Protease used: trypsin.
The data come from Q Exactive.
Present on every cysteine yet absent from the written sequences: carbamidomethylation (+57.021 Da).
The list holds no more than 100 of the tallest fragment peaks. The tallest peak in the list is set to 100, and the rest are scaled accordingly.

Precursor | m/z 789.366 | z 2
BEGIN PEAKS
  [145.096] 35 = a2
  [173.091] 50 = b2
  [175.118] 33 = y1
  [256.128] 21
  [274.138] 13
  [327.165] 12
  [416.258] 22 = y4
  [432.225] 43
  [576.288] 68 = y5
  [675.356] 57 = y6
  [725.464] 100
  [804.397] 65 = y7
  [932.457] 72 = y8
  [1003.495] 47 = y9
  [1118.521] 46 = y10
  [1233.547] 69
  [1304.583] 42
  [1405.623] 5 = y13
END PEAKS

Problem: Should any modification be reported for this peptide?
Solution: Modifications to report: none.

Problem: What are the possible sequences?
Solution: TASAEDAQEVCGAIR
Match confidence: 99%

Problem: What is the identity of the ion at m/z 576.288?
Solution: The peak at m/z 576.288 is the ion y5, which here means the last 5 residues (CGAIR), charge 1+.